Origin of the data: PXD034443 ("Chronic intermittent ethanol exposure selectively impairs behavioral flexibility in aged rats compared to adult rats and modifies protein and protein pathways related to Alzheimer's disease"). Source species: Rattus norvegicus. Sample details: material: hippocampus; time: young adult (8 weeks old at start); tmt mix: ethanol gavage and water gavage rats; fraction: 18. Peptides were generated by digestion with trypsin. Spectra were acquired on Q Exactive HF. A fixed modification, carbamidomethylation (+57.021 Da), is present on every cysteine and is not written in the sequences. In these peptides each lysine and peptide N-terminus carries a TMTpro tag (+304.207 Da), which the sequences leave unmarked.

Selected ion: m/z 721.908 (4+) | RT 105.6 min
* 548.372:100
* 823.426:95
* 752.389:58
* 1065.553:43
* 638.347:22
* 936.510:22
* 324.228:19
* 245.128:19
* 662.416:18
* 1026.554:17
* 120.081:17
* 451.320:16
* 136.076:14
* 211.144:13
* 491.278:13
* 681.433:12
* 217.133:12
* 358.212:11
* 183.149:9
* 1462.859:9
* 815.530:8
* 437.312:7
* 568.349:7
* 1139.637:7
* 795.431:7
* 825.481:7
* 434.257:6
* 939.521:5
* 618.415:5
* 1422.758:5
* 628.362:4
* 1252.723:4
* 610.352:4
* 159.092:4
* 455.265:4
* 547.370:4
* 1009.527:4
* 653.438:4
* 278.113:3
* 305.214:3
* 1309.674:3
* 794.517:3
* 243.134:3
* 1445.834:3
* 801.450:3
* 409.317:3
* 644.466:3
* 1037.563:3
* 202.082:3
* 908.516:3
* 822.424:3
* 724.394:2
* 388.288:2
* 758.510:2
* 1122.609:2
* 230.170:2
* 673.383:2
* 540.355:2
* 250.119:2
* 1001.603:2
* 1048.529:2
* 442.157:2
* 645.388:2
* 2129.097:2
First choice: EGFNALEPFLPILISNYNPK, secure, 99%
Mods: only the fixed ones; Chemical formula: C124[13C]14H212N26[15N]4O36; Bonds covered: 17 of 19; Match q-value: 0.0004; Neutral mass: 2883.603 Da
Fragment ions: y(1) +K at 451.320, y(2) +P at 548.372, y(3) +N at 662.416, y(4) +Y at 825.481, y(5) +N at 939.521, y(6) +S at 1026.554, y(7) +I at 1139.637, y(8) +L at 1252.723, y(10) +PI at 1462.859, b(1) +E at 434.257, b(2) +G at 491.278, b(3) +F at 638.347, b(4) +N at 752.389, b(5) +A at 823.426, b(6) +L at 936.510, b(7) +E at 1065.553, b(9) +PF at 1309.674, b(10) +L at 1422.758, y(3)-NH3 at 645.388, y(6)-NH3 at 1009.527, y(7)-NH3 at 1122.609, y(10)-NH3 at 1445.834, b(7)-NH3 at 1048.529, a(3) at 610.352, a(4) at 724.394, a(5) at 795.431, a(6) at 908.516, a(7) at 1037.563, internal LP-CO at 183.149, internal SN at 202.082, internal LP at 211.144, internal PF-CO at 217.133, internal LE at 243.134, internal PF at 245.128, internal NY-CO at 250.119, internal NY at 278.113, internal LPI at 324.228, internal PFL at 358.212, internal LPIL at 437.312, internal PFLP at 455.265, internal PFLPI at 568.349, internal PFLPIL at 681.433, F immonium at 120.081, Y immonium at 136.076, whole tag at 305.214